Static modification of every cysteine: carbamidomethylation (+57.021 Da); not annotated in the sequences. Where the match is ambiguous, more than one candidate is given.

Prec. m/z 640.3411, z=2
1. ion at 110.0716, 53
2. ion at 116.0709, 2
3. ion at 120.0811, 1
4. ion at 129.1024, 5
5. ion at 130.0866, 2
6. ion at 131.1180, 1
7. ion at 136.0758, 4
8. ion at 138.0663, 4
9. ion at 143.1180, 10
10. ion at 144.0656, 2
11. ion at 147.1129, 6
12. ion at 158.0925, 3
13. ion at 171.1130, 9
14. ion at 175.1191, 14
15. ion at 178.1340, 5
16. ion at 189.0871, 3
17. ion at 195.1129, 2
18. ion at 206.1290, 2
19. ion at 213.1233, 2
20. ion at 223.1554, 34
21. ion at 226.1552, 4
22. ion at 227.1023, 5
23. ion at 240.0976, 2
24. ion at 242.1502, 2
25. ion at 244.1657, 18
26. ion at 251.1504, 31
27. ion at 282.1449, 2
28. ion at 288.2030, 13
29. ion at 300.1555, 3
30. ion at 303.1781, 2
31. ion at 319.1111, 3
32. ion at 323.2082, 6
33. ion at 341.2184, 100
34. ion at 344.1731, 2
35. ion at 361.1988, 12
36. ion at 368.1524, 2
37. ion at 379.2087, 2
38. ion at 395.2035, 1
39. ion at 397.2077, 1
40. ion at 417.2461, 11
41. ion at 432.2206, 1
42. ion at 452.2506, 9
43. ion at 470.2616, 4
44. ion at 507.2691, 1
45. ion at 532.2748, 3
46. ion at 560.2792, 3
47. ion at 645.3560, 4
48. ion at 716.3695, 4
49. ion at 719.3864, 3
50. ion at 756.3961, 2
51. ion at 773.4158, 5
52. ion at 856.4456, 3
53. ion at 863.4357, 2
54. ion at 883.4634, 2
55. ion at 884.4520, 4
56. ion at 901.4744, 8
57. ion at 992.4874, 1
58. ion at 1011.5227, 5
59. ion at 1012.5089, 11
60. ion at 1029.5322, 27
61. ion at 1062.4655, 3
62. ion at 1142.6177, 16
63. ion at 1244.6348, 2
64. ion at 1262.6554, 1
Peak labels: 110.0716 [immonium H], 158.0925 [y1-NH3], 175.1191 [y1], 223.1554 [a2], 242.1502 [internal LQ], 251.1504 [b2], 288.2030 [y2], 361.1988 [b3-H2O], 379.2087 [b3], 417.2461 [y3], 432.2206 [b7^2], 507.2691 [b4], 532.2748 [y4], 645.3560 [y5], 756.3961 [y6-NH3], 773.4158 [y6], 863.4357 [b7], 883.4634 [y7-H2O], 884.4520 [y7-NH3], 901.4744 [y7], 992.4874 [b8], 1011.5227 [y8-H2O], 1012.5089 [y8-NH3], 1029.5322 [y8], 1142.6177 [y9]
Leading candidate: HLQQQLDELR (confidence 99%)
PTMs: none; Calculated mass: 1278.6680 Da; Backbone bonds with an ion: 9 of 9; Neutral mass: 1278.668 Da; Order not shown by the fragments: none

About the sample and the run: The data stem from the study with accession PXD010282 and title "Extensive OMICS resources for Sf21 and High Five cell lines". The study's record names Spodoptera frugiperda and Trichoplusia ni. Sample conditions: strain: Sf21; material: cells; extract: tryptic peptides, high pH reversed-phase prefractionated; method: MaxQuant Andromeda peak list, HCD FTMS. Proteins were subjected to digestion with trypsin. Note that fragments of known charge are reported as if singly charged.